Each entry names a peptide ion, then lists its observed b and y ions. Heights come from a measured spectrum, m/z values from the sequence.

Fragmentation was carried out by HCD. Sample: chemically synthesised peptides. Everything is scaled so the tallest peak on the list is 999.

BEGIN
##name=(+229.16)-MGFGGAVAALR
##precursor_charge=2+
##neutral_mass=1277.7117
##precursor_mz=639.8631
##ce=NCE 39
"m/z","intensité","attribution"
"175.1190","979","y1"
"288.2030","80","y2"
"359.2401","70","y3"
"361.2107","360","b1"
"418.2321","240","b2"
"430.2773","90","y4"
"529.3456","50","y5"
"565.3006","140","b3"
"600.3828","40","y6"
"622.3220","100","b4"
"657.4042","70","y7"
"679.3435","310","b5"
"714.4257","290","y8"
"750.3806","999","b6"
"849.4490","519","b7"
"861.4941","130","y9"
"918.5156","729","y10"
"920.4861","519","b8"
"991.5233","410","b9"
END

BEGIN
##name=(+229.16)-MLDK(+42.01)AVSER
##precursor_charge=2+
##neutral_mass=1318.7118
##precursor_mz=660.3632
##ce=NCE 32
"m/z","intensité","attribution"
"175.1190","999","y1"
"304.1616","70","y2"
"361.2107","490","b1"
"380.2173","230","b4^2"
"391.1936","120","y3"
"415.7358","160","b5^2"
"465.2700","30","b6^2"
"474.2948","180","b2"
"490.2620","60","y4"
"508.7860","50","b7^2"
"561.2991","90","y5"
"589.3217","939","b3"
"731.4046","729","y6"
"759.4272","160","b4"
"830.4644","280","b5"
"846.4316","110","y7"
"929.5328","190","b6"
"959.5156","190","y8"
"1016.5648","60","b7"
"1145.6074","120","b8"
END

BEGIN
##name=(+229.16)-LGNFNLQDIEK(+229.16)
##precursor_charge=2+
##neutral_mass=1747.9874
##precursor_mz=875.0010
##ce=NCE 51
"m/z","intensité","attribution"
"343.2543","759","b1"
"376.2757","500","y1"
"400.2757","699","b2"
"505.3183","210","y2"
"514.3187","999","b3"
"618.4024","140","y3"
"661.3871","270","b4"
"733.4293","50","y4"
"775.4300","480","b5"
"861.4879","40","y5"
"888.5141","50","b6"
"1016.5726","20","b7"
"1131.5996","30","b8"
END

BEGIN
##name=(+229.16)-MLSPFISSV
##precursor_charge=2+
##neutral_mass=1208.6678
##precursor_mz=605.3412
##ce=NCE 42
"m/z","intensité","attribution"
"118.0863","110","y1"
"205.1183","250","y2"
"292.1503","30","y3"
"361.2107","320","b1"
"474.2948","370","b2"
"561.3268","999","b3"
"658.3796","50","b4"
"805.4479","619","b5"
"918.5320","30","b6"
END

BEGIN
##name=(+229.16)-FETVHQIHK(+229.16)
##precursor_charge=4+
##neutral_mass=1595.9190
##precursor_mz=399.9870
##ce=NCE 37
"m/z","intensité","attribution"
"257.1710","330","y2^2"
"297.8503","120","y5^3"
"313.7130","30","y3^2"
"330.8730","20","y6^3"
"376.2757","999","y1"
"377.2386","509","b1"
"377.7423","40","y4^2"
"422.2318","110","b5^2"
"446.2717","230","y5^2"
"486.2610","120","b6^2"
"495.8059","10","y6^2"
"506.2812","729","b2"
"513.3347","629","y2"
"607.3289","480","b3"
"626.4187","360","y3"
"706.3973","240","b4"
"754.4773","90","y4"
"843.4562","60","b5"
END

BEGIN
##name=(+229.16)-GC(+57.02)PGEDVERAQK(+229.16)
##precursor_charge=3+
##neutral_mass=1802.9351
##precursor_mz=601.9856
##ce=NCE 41
"m/z","intensité","attribution"
"287.1917","90","b1"
"366.2399","70","y4^2"
"376.2757","250","y1"
"447.2223","250","b2"
"480.2954","350","y6^2"
"504.3343","120","y2"
"537.8089","40","y7^2"
"575.3714","180","y3"
"602.3302","999","y8^2"
"615.2927","30","b9^2"
"630.8409","30","y9^2"
"679.3673","160","y10^2"
"730.3391","60","b5"
"731.4725","20","y4"
"845.3661","360","b6"
"944.4345","40","b7"
"1357.7273","30","y10"
END

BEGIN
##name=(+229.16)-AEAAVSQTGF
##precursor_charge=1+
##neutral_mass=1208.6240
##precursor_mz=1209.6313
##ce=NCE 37
"m/z","intensité","attribution"
"166.0863","10","y1"
"223.1077","20","y2"
"301.2073","140","b1"
"430.2499","490","b2"
"501.2870","709","b3"
"572.3242","999","b4"
"671.3926","350","b5"
"758.4246","150","b6"
"886.4832","70","b7"
"987.5308","20","b8"
"1044.5522","10","b9"
END

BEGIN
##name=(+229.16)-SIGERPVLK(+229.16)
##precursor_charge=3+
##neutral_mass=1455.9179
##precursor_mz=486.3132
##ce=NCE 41
"m/z","intensité","attribution"
"317.2022","420","b1"
"343.2441","90","y4^2"
"376.2757","729","y1"
"386.7294","350","b5^2"
"421.2947","150","y5^2"
"430.2863","360","b2"
"435.2558","30","b6^2"
"484.7899","50","b7^2"
"485.8160","20","y6^2"
"487.3078","490","b3"
"489.3598","999","y2"
"514.3267","100","y7^2"
"541.3320","60","b8^2"
"570.8687","90","y8^2"
"588.4282","240","y3"
"616.3503","460","b4"
"685.4810","829","y4"
"772.4515","20","b5"
"869.5042","20","b6"
"968.5726","20","b7"
END

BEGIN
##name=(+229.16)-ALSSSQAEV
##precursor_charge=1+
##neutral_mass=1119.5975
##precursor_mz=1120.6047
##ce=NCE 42
"m/z","intensité","attribution"
"301.2073","999","b1"
"414.2914","440","b2"
"501.3234","290","b3"
"588.3555","180","b4"
"675.3875","100","b5"
"803.4460","90","b6"
"874.4832","20","b7"
END

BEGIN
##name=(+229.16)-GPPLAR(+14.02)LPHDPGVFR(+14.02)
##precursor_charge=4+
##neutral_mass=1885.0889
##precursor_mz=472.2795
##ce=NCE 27
"m/z","intensité","attribution"
"189.1346","20","y1"
"287.1917","20","b1"
"295.1765","480","y5^2"
"336.2030","40","y2"
"352.6899","50","y6^2"
"384.2444","20","b2"
"394.9151","170","b9^3"
"418.2712","30","b6^2"
"433.2574","999","b10^3"
"435.2714","30","y3"
"465.6084","20","b11^3"
"474.8132","170","b7^2"
"484.6155","30","b12^3"
"492.2929","130","y4"
"517.6384","10","b13^3"
"523.3396","70","b8^2"
"589.3456","480","y5"
"591.8691","150","b9^2"
"646.8647","10","y11^2"
"649.3826","460","b10^2"
"704.3726","50","y6"
END

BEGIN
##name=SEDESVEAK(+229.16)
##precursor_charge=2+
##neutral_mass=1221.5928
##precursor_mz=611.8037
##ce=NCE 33
"m/z","intensité","attribution"
"217.0819","220","b2"
"332.1089","370","b3"
"376.2757","310","y1"
"447.3128","509","y2"
"461.1514","100","b4"
"548.1835","50","b5"
"576.3555","999","y3"
"647.2519","20","b6"
"675.4238","340","y4"
"762.4559","360","y5"
"891.4985","60","y6"
"1006.5255","70","y7"
END

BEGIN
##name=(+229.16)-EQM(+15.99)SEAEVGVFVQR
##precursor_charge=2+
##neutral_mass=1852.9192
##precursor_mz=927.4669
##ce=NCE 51
"m/z","intensité","attribution"
"175.1190","649","y1"
"303.1775","120","y2"
"359.2128","999","b1"
"402.2459","310","y3"
"487.2714","450","b2"
"549.3143","60","y4"
"634.3068","30","b3"
"648.3828","20","y5"
"705.4042","40","y6"
"721.3388","20","b4"
"804.4727","50","y7"
"850.3814","20","b5"
"921.4185","20","b6"
"1004.5524","30","y9"
"1050.4611","10","b7"
"1133.5950","20","y10"
"1220.6270","10","y11"
END